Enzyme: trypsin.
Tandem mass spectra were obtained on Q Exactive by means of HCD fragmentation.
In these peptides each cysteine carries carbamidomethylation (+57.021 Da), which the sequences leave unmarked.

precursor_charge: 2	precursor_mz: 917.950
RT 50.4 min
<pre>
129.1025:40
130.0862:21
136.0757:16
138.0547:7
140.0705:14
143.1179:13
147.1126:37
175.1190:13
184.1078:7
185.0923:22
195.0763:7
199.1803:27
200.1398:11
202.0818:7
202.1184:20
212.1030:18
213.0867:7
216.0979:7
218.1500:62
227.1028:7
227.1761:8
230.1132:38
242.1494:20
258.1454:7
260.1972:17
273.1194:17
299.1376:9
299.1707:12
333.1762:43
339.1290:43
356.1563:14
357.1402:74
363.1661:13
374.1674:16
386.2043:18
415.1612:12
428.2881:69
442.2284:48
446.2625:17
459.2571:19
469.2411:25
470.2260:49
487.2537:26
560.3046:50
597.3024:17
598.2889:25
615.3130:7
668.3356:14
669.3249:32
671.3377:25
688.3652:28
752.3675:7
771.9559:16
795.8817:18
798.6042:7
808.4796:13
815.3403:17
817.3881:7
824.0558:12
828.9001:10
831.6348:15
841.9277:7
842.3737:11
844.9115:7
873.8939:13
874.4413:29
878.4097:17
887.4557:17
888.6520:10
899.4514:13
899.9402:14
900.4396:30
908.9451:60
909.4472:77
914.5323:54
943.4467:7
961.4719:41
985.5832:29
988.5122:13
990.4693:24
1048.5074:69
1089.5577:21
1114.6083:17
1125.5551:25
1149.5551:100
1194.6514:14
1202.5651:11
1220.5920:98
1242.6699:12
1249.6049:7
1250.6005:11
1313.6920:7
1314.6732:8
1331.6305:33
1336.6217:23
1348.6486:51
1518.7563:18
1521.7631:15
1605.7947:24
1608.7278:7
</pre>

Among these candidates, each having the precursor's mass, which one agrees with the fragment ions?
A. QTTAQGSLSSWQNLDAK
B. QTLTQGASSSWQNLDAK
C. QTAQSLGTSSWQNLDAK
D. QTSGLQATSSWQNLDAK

Answer: D
Matched b and y ion counts: 11 for A, 11 for B, 12 for C and 18 for D.

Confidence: 99%
Peak identities: y10 = 1149.5551, y11 = 1220.5920, precursor-NH3++ = 909.4472, b4-NH3 = 357.1402, y9 = 1048.5074, y2 = 218.1500, precursor-H2O++ = 908.9451, y12 = 1348.6486, y5 = 560.3046, b5-NH3 = 470.2260, y3 = 333.1762, b10 = 961.4719, y1-H2O = 129.1025, b2 = 230.1132, y1 = 147.1126, y12-NH3 = 1331.6305, b7-NH3 = 669.3249, b9 = 874.4413, y6 = 688.3652, b5 = 487.2537, y6-NH3 = 671.3377, b5-H2O = 469.2411, b6-NH3 = 598.2889, y15 = 1605.7947, y1-NH3 = 130.0862, a2 = 202.1184, internal LQ = 242.1494, a5 = 459.2571, y14 = 1518.7563, internal SGLQ = 386.2043, b2-H2O = 212.1030, y4 = 446.2625, b6-H2O = 597.3024, b4 = 374.1674, b4-H2O = 356.1563, b7-H2O = 668.3356, internal GLQ = 299.1707, y2-H2O = 200.1398, y11-H2O = 1202.5651, b3-H2O = 299.1376, b2-NH3 = 213.0867, b10-H2O = 943.4467, y16-H2O++ = 844.9115, b6 = 615.3130, internal SGL = 258.1454